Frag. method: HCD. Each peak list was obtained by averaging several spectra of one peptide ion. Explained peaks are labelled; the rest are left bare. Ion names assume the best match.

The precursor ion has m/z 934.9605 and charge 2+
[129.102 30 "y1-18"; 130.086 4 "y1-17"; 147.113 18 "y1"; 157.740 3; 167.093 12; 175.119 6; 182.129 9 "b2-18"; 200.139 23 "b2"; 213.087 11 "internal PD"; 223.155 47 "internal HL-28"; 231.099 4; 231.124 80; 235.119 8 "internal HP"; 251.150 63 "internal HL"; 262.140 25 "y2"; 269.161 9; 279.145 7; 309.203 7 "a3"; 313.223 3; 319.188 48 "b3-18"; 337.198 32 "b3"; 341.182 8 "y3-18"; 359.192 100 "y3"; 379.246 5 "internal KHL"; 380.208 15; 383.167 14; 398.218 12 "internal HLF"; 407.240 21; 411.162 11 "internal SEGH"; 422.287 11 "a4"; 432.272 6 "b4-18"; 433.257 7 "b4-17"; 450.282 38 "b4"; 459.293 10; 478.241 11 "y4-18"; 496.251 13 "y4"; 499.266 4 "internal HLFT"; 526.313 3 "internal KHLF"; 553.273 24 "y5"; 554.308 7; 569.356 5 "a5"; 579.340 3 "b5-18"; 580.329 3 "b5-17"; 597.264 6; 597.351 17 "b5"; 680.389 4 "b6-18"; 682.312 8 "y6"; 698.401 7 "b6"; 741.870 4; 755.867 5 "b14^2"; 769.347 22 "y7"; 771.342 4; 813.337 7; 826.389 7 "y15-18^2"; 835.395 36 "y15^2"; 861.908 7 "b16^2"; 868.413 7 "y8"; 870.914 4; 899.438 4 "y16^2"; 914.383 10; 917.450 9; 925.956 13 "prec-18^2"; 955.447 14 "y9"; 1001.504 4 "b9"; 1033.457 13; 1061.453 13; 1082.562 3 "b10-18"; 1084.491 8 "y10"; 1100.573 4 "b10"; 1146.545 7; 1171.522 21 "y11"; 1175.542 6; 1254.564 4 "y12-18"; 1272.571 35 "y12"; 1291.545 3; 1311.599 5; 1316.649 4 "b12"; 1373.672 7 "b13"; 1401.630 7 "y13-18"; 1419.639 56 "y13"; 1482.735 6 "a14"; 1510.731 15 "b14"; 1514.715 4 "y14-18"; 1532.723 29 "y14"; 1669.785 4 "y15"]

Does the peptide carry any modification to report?
None to report.

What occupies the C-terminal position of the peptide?
K, that is, lysine.

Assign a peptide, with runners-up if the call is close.
- AKHLFTSESVSEGHPDK (99%)

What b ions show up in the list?
b2, b3, b4, b5, b6, b9, b10, b12, b13, b14 and b16.

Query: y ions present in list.
y1, y2, y3, y4, y5, y6, y7, y8, y9, y10, y11, y12, y13, y14, y15 and y16.

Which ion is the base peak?
For m/z 359.192, the assignment is y3: the last 3 residues (PDK), charge 1+.